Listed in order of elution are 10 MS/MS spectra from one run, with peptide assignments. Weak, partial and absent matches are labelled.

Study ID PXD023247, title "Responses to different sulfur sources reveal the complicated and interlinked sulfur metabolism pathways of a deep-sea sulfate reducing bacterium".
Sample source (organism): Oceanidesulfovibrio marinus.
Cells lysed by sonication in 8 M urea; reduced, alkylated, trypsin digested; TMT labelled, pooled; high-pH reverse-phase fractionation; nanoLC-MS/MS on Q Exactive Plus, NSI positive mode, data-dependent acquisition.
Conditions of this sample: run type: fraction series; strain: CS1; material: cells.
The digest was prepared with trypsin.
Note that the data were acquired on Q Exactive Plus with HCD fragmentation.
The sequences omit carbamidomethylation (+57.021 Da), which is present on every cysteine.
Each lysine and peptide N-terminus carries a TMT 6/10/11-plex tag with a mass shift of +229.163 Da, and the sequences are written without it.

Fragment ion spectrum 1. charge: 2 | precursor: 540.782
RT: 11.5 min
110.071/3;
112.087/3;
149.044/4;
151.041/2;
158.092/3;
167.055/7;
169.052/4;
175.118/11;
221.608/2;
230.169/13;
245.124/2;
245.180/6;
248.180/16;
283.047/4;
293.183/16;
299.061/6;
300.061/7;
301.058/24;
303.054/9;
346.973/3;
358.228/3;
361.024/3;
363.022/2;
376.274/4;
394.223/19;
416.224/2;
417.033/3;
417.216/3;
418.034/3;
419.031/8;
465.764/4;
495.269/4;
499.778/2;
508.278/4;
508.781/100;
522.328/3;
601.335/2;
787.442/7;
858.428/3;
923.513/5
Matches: {"IEEM[Oxidation]ASR": "90%"}
Elemental formula: C41[13C]4H78N11[15N]O16S | Theoretical neutral mass: 1079.5484 Da | Cleavages seen: 2 of 6 | Organism: Oceanidesulfovibrio marinus | Neutral mass: 1079.549 Da | Residues the ladder does not order: I1-E3, M4-S6
Labelled peaks: 112.087 [immonium R-NH3], 158.092 [y1-NH3], 175.118 [y1], 230.169 [cleaved tag], 245.124 [y2-NH3], 416.224 [y4-CH4SO], 508.781 [parent-CH4SO 2+], 601.335 [b3]

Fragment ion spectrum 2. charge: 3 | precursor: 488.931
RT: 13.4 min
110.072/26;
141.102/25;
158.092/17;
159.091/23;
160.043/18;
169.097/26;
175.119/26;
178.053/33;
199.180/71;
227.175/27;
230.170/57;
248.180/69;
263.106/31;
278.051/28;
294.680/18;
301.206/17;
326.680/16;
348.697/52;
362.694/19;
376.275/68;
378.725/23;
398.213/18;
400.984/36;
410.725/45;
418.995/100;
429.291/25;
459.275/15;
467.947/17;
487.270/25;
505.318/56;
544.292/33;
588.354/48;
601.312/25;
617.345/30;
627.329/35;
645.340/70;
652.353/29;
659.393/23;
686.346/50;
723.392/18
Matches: {"AADGTPAM[Oxidation]EK": "99%"}
Elemental formula: C56[13C]8H107N13[15N]2O21S | Theoretical neutral mass: 1463.7696 Da | Cleavages seen: 8 of 9 | Neutral mass: 1463.771 Da | Residues the ladder does not order: A2-D3
Labelled peaks: 230.170 [cleaved tag], 294.680 [y3-CH4SO 2+], 301.206 [b1], 326.680 [y3 2+], 376.275 [y1], 378.725 [y5-CH4SO 2+], 410.725 [y5 2+], 459.275 [a3], 487.270 [b3], 505.318 [y2], 544.292 [b4], 588.354 [y3-CH4SO], 617.345 [a5], 627.329 [b5-H2O], 645.340 [b5], 652.353 [y3], 659.393 [y4-CH4SO], 723.392 [y4]

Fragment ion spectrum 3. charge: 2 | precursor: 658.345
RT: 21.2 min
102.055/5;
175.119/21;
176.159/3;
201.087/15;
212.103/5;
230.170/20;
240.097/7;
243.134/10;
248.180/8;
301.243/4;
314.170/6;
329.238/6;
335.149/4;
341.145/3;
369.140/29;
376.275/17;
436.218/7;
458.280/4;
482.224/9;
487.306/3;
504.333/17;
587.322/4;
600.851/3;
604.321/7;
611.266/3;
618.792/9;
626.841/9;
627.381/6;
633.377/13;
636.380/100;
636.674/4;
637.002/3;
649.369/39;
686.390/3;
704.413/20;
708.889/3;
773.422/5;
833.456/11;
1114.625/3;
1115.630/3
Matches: {"LAAVHMECR": "90%"}
Elemental formula: C52[13C]4H95N16[15N]O15S2 | Theoretical neutral mass: 1314.6740 Da | Cleavages seen: 2 of 8 | Neutral mass: 1314.675 Da | Residues the ladder does not order: L1-E7
Labelled peaks: 102.055 [immonium E], 175.119 [y1], 230.170 [cleaved tag], 335.149 [y2]

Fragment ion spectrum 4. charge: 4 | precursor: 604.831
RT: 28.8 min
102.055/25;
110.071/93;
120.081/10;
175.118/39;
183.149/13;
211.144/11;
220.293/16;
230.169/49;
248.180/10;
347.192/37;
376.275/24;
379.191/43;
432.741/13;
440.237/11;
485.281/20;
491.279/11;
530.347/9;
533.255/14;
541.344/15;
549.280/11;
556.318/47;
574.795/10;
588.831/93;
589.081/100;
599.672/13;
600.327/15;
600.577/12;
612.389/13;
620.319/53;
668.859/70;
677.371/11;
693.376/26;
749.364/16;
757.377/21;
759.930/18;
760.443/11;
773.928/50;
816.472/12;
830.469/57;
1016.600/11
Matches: {"FNEEETKPLLHAM[Oxidation]QVR": "99%"}
Elemental formula: C101[13C]8H176N26[15N]2O31S | Theoretical neutral mass: 2415.2986 Da | Cleavages seen: 9 of 15 | Neutral mass: 2415.295 Da | Residues the ladder does not order: F1-N2, E5-K7, P8-L9, M13-V15
Labelled peaks: 102.055 [immonium E], 110.071 [immonium H], 120.081 [immonium F], 175.118 [y1], 183.149 [int(PL-CO)], 211.144 [int(PL)], 230.169 [cleaved tag], 347.192 [y6-CH4SO 2+], 379.191 [y6 2+], 485.281 [y4-CH4SO], 491.279 [b2], 549.280 [y4], 556.318 [y5-CH4SO], 588.831 [parent-CH4SO 4+], 589.081 [parent-CH4SO 4+ M+1], 599.672 [b11 3+], 600.327 [parent-H2O 4+], 600.577 [parent-NH3 4+], 620.319 [b3], 668.859 [b7 2+], 693.376 [y6-CH4SO], 749.364 [b4], 757.377 [y6], 773.928 [b9 2+], 830.469 [b10 2+], 1016.600 [y9-CH4SO]

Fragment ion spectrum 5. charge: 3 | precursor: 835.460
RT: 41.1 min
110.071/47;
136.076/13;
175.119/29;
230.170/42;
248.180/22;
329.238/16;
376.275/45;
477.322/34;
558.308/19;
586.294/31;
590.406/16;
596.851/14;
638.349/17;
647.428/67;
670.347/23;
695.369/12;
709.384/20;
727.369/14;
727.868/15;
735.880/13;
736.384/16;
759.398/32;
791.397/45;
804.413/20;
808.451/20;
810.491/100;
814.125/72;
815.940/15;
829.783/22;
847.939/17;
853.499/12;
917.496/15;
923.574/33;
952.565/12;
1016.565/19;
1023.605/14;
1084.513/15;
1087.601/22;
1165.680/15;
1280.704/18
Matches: {"NVDM[Oxidation]VLVAHDNQIYGLTK": "98%"}
Elemental formula: C105[13C]8H184N26[15N]2O33S | Theoretical neutral mass: 2503.3510 Da | Cleavages seen: 14 of 17 | Neutral mass: 2503.358 Da | Residues the ladder does not order: N1-D3, M4-V5
Labelled peaks: 110.071 [immonium H], 136.076 [immonium Y], 230.170 [cleaved tag], 376.275 [y1], 477.322 [y2], 558.308 [b3], 590.406 [y3], 647.428 [y4], 670.347 [b10 2+], 709.384 [y10 2+], 727.369 [b11 2+], 727.868 [b11 2+ M+1], 736.384 [y11-NH3 2+], 791.397 [b12 2+], 804.413 [b5], 810.491 [y5], 814.125 [parent-CH4SO 3+], 829.783 [parent-NH3 3+], 847.939 [b13 2+], 853.499 [b6-CH4SO], 917.496 [b6], 923.574 [y6], 952.565 [b7-CH4SO], 1016.565 [b7], 1023.605 [b8-CH4SO], 1087.601 [b8], 1165.680 [y8], 1280.704 [y9]

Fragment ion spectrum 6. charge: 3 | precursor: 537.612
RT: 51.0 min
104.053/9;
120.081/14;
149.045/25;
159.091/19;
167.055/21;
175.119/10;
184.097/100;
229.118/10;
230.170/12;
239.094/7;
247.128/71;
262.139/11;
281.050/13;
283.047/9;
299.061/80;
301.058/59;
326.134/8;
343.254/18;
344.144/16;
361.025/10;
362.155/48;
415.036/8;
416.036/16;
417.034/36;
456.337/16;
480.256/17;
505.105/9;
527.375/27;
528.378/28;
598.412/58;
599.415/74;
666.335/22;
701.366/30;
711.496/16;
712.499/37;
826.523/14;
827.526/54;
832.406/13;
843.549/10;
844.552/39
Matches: {"EAGVDMLWGTFR": "90%"}
Elemental formula: C70[13C]4H112N17[15N]O20S | Theoretical neutral mass: 1609.8126 Da | Cleavages seen: 5 of 11 | Organism: Oceanidesulfovibrio marinus | Neutral mass: 1609.814 Da | Residues the ladder does not order: E1-D5, G9-F11
Labelled peaks: 104.053 [immonium M], 120.081 [immonium F], 159.091 [immonium W], 175.119 [y1], 230.170 [cleaved tag], 480.256 [y4], 666.335 [y5], 701.366 [b5], 832.406 [b6]

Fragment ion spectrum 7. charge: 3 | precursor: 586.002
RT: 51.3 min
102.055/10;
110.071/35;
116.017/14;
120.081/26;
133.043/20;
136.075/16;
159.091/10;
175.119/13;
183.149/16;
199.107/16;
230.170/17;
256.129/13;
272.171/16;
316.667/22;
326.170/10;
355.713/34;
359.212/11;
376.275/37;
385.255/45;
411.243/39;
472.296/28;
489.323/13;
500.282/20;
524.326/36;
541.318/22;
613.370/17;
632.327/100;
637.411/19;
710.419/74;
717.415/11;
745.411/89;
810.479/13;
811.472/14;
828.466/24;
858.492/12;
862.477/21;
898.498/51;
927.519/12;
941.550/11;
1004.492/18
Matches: {"EICIISTPLDLPR": "99%"}
Elemental formula: C75[13C]4H135N18[15N]O23S | Theoretical neutral mass: 1754.9803 Da | Cleavages seen: 12 of 12 | Organism: Oceanidesulfovibrio marinus | Neutral mass: 1754.984 Da | Residues the ladder does not order: none
Labelled peaks: 102.055 [immonium E], 133.043 [immonium C(cam)], 175.119 [y1], 199.107 [int(TP)], 230.170 [cleaved tag], 272.171 [y2], 326.170 [int(PLD)], 355.713 [y6 2+], 359.212 [b1], 385.255 [y3], 472.296 [b2], 500.282 [y4], 613.370 [y5], 632.327 [b3], 710.419 [y6], 717.415 [a4], 745.411 [b4], 811.472 [y7], 858.492 [b5], 898.498 [y8], 927.519 [b6-H2O]

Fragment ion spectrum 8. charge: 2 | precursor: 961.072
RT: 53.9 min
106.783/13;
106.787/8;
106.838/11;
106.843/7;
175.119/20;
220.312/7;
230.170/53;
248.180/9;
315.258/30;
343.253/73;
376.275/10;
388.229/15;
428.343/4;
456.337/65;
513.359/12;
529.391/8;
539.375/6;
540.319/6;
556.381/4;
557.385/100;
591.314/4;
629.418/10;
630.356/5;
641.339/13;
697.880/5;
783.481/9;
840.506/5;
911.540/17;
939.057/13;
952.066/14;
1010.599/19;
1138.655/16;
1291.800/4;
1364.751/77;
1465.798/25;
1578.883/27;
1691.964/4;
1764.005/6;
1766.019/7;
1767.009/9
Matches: {"ILTPEGAPALVLENVR": "99%"}
Elemental formula: C84[13C]4H150N21[15N]O25 | Theoretical neutral mass: 1920.1247 Da | Cleavages seen: 9 of 15 | Neutral mass: 1920.129 Da | Residues the ladder does not order: P4-E5, P8-V11, L12-E13, N14-V15
Labelled peaks: 175.119 [y1], 230.170 [cleaved tag], 315.258 [a1], 343.253 [b1], 388.229 [y3], 428.343 [a2], 456.337 [b2], 529.391 [a3], 539.375 [b3-H2O], 557.385 [b3], 630.356 [y5], 783.481 [b5], 840.506 [b6], 911.540 [b7], 952.066 [parent-H2O 2+], 1010.599 [y9], 1138.655 [y11], 1364.751 [y13], 1465.798 [y14], 1578.883 [y15]

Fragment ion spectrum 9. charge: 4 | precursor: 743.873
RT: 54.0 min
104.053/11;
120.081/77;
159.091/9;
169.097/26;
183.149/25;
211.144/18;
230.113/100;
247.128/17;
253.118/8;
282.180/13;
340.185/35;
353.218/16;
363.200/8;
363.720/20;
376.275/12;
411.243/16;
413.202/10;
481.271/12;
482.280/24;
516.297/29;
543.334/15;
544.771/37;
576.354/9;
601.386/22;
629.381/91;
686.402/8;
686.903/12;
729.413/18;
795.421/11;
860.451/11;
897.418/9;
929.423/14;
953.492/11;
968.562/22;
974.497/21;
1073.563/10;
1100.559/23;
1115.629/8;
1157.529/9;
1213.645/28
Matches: {"TAGGIPIEFPAIAVCDGLAM[Oxidation]NHEGMR": "40%", "TAGGIPIEFPAIAVCDGLAMNHEGM[Oxidation]R": "20%", "other": "40%"}
The fragments leave the site open.
Neutral mass: 2971.463 Da
Labelled peaks, assuming the first: 104.053 [immonium M], 120.081 [immonium F], 282.180 [int(PAI)], 340.185 [int(PIE)], 353.218 [int(PAIA)], 516.297 [b4], 601.386 [a5], 629.381 [b5], 897.418 [y17-CH4SO 2+], 929.423 [y17 2+], 968.562 [b8], 1115.629 [b9]

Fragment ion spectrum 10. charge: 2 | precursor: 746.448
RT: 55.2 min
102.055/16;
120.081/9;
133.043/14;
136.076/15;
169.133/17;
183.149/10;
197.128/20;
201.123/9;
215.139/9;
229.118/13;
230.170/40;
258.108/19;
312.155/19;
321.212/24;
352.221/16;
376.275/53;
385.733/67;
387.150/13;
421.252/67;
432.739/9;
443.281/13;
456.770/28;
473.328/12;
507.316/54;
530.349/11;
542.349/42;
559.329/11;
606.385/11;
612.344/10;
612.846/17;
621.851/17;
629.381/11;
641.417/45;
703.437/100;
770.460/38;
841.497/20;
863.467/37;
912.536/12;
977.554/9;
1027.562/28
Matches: {"LTDILAEMK": "90%"}
Elemental formula: C61[13C]8H120N12[15N]2O19S | Theoretical neutral mass: 1490.8784 Da | Cleavages seen: 3 of 8 | Organism: Oceanidesulfovibrio marinus | Neutral mass: 1490.881 Da | Residues the ladder does not order: L1-D3, I4-E7
Labelled peaks: 102.055 [immonium E], 230.170 [cleaved tag], 376.275 [y1], 507.316 [y2], 559.329 [b3]